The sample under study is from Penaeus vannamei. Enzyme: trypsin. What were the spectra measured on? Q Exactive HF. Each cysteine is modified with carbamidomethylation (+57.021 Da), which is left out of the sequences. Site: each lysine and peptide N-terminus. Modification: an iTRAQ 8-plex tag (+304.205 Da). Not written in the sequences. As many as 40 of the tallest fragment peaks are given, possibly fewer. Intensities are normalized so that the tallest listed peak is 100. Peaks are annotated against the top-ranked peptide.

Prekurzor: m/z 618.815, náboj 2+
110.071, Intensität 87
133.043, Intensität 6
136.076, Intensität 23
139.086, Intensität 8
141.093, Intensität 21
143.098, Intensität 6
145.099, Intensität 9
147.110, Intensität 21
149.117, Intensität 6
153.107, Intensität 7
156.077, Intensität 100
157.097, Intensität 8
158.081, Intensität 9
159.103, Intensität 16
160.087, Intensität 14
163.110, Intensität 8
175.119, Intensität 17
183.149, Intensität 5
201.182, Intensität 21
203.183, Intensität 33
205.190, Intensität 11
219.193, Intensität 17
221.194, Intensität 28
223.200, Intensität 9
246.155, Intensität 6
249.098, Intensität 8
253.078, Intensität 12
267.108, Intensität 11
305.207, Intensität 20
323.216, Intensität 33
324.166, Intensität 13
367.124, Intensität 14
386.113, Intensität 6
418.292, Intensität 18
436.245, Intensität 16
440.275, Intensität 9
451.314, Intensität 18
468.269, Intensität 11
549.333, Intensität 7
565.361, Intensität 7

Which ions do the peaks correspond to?
156.077 (y1) | 324.166 (y3) | 418.292 (b1) | 565.361 (b2) | 110.071 (imm H) | 133.043 (imm C(cam))

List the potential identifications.
  LFCSTPAH [0.95]

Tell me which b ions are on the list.
b1 and b2.

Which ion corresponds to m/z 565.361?
At m/z 565.361: b2, corresponding to the first 2 residues (LF), charge 1+.